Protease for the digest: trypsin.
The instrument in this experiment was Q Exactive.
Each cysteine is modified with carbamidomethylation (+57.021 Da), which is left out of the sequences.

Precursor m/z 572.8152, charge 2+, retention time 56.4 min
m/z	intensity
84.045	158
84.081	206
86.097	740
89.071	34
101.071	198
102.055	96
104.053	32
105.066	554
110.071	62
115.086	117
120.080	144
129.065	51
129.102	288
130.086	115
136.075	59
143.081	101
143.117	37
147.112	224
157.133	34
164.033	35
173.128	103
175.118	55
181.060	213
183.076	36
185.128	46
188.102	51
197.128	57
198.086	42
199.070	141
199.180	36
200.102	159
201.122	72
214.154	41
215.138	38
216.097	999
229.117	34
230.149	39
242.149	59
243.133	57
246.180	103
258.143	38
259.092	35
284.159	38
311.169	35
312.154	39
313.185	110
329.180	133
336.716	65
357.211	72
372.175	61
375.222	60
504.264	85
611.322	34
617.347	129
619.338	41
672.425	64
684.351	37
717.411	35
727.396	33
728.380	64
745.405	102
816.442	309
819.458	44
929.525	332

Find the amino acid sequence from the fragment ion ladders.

The precursor is at m/z 572.8152, its charge is 2+, and its neutral mass is 1143.616 Da.

For the y series, read from the C-terminus and start from water plus a proton (19.018):
y1 147.112: +128.094 = K
y2 246.180: +99.068 = V
y3 375.222: +129.042 = E
y4 504.264: +129.042 = E
y5 617.347: +113.083 = L/I
y6 745.405: +128.058 = Q
y7 816.442: +71.037 = A
y8 929.525: +113.083 = L/I
Final y -> MH+: 215.10 = a gap (could be N + T, or Q + S, in either order)

For the b series, read from the N-terminus and start from a proton (1.007):
b2 216.097: +215.090 = a gap (could be N + T, or Q + S, in either order)
b3 329.180: +113.083 = L/I

These singly charged ions give only part of the sequence: [215.090]LAQLEEVK. Each L may be isoleucine.

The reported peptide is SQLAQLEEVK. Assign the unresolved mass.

The gap of 215.090 is SQ, calculated 215.091.
Total: 1143.614 Da calculated, 1143.616 Da from the precursor.

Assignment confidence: 0.99
Ion assignments: 147.112: y1, 246.180: y2, 375.222: y3, 504.264: y4, 617.347: y5, 745.405: y6, 816.442: y7, 929.525: y8, 216.097: b2, 329.180: b3, 129.102: y1-H2O, 130.086: y1-NH3, 357.211: y3-H2O, 727.396: y6-H2O, 728.380: y6-NH3, 198.086: b2-H2O, 199.070: b2-NH3, 311.169: b3-H2O, 312.154: b3-NH3, 188.102: a2, 157.133: int LA-CO, 185.128: int LA, 200.102: int AQ, 201.122: int EV-CO, 214.154: int QL-CO, 215.138: int LE-CO, 229.117: int EV, 242.149: int QL, 243.133: int LE, 259.092: int EE, 313.185: int QLA, 372.175: int LEE, 84.045: imm(E-H2O), 84.081: imm(K-NH3), 86.097: imm(L/I), 101.071: imm(Q), 102.055: imm(E)